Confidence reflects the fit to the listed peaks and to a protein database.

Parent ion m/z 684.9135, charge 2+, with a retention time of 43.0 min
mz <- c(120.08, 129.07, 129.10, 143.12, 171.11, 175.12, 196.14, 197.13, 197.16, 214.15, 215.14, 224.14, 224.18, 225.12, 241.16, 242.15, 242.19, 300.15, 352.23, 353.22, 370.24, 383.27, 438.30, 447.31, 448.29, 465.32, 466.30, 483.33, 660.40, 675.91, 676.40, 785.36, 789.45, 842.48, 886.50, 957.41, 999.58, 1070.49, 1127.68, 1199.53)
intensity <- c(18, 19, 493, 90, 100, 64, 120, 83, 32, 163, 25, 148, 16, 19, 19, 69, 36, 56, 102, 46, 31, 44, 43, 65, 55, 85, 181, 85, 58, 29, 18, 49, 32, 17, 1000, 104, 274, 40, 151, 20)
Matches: {"QLKLPETTVIAR": 0.99}
Modified residues: none
Calculated mass: 1367.8136 Da
Error: -0.9 ppm
Explained intensity: 63%
Bond coverage: 6 of 11
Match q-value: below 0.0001
Order taken from the database: Q1-L2, T7-A11
Peak annotations:
175.12,y1
214.15,a2
224.14,b2-H2O
225.12,b2-NH3
242.15,b2
242.19,int LK
352.23,b3-H2O
353.22,b3-NH3
370.24,b3
465.32,b4-H2O
466.30,b4-NH3
483.33,b4
660.40,y6
675.91,precursor-H2O(2+)
676.40,precursor-NH3(2+)
789.45,y7
886.50,y8
999.58,y9
1127.68,y10
Another precursor seems to contribute: AVEIGDTGYMASR/2 at m/z 685.32, with b2 171.11, b3 300.15, y7 785.36, y9 957.41, y10 1070.49, y11 1199.53

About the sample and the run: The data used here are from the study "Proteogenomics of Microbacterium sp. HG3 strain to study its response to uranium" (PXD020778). The sample is from Microbacterium sp. Recorded for this sample: strain: HG3. Enzymatic digestion was performed using trypsin. Acquired on Q Exactive HF.